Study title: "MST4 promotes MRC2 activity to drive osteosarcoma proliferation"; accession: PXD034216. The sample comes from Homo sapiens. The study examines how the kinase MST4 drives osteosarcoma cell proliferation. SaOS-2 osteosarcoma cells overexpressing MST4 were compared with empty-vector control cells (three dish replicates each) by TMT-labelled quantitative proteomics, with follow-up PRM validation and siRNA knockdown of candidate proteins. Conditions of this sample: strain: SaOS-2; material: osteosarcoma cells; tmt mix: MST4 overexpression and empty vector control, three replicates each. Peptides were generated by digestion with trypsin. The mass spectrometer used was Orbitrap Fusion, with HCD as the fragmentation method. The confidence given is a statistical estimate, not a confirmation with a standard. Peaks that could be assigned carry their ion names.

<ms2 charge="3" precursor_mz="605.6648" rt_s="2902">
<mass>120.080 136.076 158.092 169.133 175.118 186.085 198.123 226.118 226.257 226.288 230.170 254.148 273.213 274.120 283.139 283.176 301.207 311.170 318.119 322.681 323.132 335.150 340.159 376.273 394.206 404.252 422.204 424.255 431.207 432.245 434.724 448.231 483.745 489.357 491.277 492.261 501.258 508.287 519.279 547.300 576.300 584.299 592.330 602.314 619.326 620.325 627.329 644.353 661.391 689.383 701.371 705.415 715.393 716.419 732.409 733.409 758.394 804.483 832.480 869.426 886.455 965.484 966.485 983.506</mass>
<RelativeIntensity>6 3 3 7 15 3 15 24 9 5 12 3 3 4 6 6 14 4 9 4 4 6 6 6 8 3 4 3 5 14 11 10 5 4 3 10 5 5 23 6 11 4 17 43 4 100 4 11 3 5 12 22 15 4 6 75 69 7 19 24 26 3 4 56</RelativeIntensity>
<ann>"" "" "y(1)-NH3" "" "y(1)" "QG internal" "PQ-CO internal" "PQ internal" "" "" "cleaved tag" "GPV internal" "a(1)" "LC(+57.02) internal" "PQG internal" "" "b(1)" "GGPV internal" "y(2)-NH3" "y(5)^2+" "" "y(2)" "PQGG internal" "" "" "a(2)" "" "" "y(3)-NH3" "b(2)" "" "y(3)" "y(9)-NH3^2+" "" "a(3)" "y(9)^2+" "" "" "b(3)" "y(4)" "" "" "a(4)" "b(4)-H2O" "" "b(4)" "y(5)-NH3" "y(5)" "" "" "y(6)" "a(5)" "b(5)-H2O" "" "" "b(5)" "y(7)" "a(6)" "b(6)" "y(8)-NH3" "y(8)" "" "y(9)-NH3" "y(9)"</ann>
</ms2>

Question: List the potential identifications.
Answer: (+229.16)-AMSTLVPQGGPVLC(+57.02)R
How sure: confident, 99%

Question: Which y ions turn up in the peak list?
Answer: y1, y2, y3, y4, y5, y6, y7, y8 and y9.

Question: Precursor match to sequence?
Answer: The mass error is -1.1 ppm, as the calculated m/z is 605.6655.